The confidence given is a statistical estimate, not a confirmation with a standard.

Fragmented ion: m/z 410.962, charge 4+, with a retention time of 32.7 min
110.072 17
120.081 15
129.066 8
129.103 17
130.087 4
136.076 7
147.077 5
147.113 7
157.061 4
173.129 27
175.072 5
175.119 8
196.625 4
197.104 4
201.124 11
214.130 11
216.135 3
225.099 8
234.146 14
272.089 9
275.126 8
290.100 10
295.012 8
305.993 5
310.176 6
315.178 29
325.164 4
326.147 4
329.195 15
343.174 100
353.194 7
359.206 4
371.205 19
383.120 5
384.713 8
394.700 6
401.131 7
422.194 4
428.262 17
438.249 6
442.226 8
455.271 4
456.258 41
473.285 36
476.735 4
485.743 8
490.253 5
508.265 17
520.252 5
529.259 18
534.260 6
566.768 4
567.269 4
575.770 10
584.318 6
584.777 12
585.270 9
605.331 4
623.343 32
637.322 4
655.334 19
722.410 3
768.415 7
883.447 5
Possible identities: {"RGELQSSDLFHHSK": "confident"}
Monoisotopic mass: 1639.8067 Da | Measured neutral mass: 1639.819 Da
Fragment annotation: 343.174 b3, 456.258 b4, 315.178 a3, 655.334 y5, 371.205 y3, 529.259 y9^2, 428.262 a4, 508.265 y4, 110.072 imm. H, 129.103 y1-H2O, 120.081 imm. F, 234.146 y2, 584.777 y10-NH3^2, 214.130 b2, 290.100 int. SSD, 272.089 int. SSD-H2O, 485.743 y8^2, 275.126 int. HH, 384.713 y6^2, 442.226 y7^2, 225.099 int. HS, 353.194 y3-H2O, 768.415 y6, 147.113 y1, 438.249 b4-H2O, 584.318 b5, 520.252 y9-H2O^2, 147.077 int. SS-CO, 883.447 y7, 490.253 y4-H2O, 175.072 int. SS, 130.087 y1-NH3, 422.194 int. FHH, 157.061 int. SS-H2O, 476.735 y8-H2O^2, 325.164 b3-H2O, 197.104 b2-NH3, 326.147 b3-NH3, 637.322 y5-H2O, 216.135 y2-H2O

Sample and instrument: Sample from Homo sapiens. How were the ions fragmented? By HCD.